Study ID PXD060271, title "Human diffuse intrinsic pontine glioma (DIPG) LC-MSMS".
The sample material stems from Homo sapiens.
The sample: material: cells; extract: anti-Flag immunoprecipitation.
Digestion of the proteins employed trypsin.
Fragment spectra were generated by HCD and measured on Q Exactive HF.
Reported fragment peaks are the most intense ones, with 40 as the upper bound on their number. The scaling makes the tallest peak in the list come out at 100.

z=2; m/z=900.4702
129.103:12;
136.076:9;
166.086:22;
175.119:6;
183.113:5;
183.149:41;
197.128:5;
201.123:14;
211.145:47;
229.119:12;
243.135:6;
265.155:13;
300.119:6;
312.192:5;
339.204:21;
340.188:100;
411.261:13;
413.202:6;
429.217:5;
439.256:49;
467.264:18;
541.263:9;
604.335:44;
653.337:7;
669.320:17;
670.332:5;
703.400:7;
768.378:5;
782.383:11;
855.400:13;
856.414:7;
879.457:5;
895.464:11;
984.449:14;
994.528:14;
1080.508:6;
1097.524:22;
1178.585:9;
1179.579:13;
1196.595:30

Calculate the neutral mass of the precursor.
The expression (m/z − 1.00728) × 2 evaluates to 1798.926 Da.

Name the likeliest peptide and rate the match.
{"SDPLQQWELVPIEVF": 0.99}

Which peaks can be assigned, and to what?
- y1, 166.086
- y2, 265.155
- b3, 300.119
- internal PLQ, 339.204
- internal PIE, 340.188
- b4, 413.202
- internal ELVP, 439.256
- internal PLQQ, 467.264
- b5, 541.263
- y5, 604.335
- internal PLQQW, 653.337
- b6, 669.320
- y6, 703.400
- internal PLQQWE, 782.383
- b7, 855.400
- b8, 984.449
- b9-NH3, 1080.508
- b9, 1097.524
- b10-H2O, 1178.585
- b10-NH3, 1179.579
- b10, 1196.595